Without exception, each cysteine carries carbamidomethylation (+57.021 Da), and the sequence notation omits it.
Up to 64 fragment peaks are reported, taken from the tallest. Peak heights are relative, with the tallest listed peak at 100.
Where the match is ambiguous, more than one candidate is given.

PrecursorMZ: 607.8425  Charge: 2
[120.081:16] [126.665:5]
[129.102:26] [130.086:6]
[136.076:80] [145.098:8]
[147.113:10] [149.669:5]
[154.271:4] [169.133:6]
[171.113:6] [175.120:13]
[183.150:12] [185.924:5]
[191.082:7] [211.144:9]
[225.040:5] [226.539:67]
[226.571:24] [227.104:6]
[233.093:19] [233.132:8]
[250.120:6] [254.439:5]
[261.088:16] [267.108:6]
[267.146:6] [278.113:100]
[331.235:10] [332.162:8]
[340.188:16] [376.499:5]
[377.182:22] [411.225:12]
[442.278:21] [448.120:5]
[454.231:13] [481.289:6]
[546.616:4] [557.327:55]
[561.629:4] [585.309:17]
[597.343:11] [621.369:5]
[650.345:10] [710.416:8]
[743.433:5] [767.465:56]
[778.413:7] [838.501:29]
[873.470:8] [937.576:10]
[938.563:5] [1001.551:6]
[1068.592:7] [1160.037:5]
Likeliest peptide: YNVAPLPELAK [99%]
Modifications: none
Precursor error: -0.2 ppm
Explained intensity: 57%
Precursor neutral mass: 1213.670 Da
Residues whose order the peaks leave open: Y1-N2, P5-L6, P7-E8, L9-A10
Ion assignments:
| m/z | ion |
|---|---|
| 129.102 | y1-H2O |
| 130.086 | y1-NH3 |
| 136.076 | imm Y |
| 147.113 | y1 |
| 171.113 | int(VA) |
| 183.150 | int(PL-CO) |
| 211.144 | int(PL) |
| 227.104 | int(PE) |
| 250.120 | a2 |
| 261.088 | b2-NH3 |
| 278.113 | b2 |
| 331.235 | y3 |
| 340.188 | int(LPE) |
| 377.182 | b3 |
| 411.225 | int(PELA) |
| 557.327 | y5 |
| 767.465 | y7 |
| 838.501 | y8 |
| 937.576 | y9 |

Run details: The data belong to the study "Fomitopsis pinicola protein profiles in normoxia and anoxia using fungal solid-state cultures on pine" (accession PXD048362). Sampled organism(s): Fomitopsis pinicola. Proteins were proteolysed with trypsin. What were the spectra measured on? Orbitrap Exploris 480.